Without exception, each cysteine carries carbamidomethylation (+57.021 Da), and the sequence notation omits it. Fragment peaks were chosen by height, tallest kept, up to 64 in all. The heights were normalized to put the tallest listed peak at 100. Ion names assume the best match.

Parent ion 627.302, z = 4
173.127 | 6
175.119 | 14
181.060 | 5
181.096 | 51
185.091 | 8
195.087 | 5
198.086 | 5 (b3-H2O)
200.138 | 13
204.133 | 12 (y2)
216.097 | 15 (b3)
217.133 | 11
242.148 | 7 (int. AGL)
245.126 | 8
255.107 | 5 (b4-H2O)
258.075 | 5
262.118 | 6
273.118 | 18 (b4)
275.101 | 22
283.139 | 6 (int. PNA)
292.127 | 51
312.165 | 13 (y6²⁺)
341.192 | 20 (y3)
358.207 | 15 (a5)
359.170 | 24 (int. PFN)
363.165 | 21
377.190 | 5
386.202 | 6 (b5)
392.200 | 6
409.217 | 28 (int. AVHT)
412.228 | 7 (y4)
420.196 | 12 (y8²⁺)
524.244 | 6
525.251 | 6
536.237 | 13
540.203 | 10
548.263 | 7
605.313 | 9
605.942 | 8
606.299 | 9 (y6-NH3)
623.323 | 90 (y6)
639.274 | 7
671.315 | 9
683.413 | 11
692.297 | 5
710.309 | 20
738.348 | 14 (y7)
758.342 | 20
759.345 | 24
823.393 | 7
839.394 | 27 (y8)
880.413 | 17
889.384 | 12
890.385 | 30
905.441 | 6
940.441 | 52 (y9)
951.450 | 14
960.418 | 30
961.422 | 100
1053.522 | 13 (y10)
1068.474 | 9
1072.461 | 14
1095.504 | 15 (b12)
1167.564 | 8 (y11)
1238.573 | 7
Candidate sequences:
* SGAGLAVHTGEDPFNITTDPNAHGK (weak)
* SGAGIAVHTGEDPFNITTDPNAHGK (weak)
Mass alone cannot separate the I and L versions.
Precursor neutral mass: 2505.179 Da

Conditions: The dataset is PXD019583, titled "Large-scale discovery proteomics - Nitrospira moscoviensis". This one is from Nitrospira moscoviensis. The sample: run type: fraction series; strain: M-1; genome: NZ_CP011801.1; material: cells; medium: NOB mineral salts medium with nitrite; setting: membrane bioreactor, steady state; extract: soluble protein fraction, high pH reversed-phase fractionated; fraction: high pH fraction 4. Digestion of the proteins employed trypsin. Tandem mass spectra were obtained on Q Exactive.